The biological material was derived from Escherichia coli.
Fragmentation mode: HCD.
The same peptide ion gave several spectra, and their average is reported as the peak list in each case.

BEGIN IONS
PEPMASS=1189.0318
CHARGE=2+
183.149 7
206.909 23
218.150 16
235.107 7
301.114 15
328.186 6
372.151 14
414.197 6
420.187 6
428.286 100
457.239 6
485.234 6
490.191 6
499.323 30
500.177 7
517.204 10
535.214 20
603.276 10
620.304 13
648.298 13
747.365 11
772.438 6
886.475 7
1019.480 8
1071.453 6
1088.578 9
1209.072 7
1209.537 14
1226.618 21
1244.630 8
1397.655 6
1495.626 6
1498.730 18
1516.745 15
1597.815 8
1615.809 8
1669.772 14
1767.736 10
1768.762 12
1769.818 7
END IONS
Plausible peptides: {"YAGQDIVSNAS(ph)CTTNC(cam)LAPLAK": "fair, 75%", "YAGQDIVS(ph)NASCTTNC(cam)LAPLAK": "speculative, 10%", "YAGQDIVSNASCT(ph)TNC(cam)LAPLAK": "speculative, 10%", "YAGQDIVSNASCTT(ph)NC(cam)LAPLAK": "speculative, 5%"}
The peaks do not settle the modification site.
Matched peaks for the first candidate: {"218.15": "y2", "235.11": "b2", "301.11": "int. GQD", "328.19": "int. DIV", "372.15": "int. AGQD", "414.20": "int. GQDI", "420.19": "b4", "428.29": "y4", "499.32": "y5", "517.20": "b5-H2O", "535.21": "b5", "620.30": "a6", "648.30": "b6", "747.37": "b7", "772.44": "y7", "886.48": "y8", "1019.48": "b10", "1088.58": "y10"}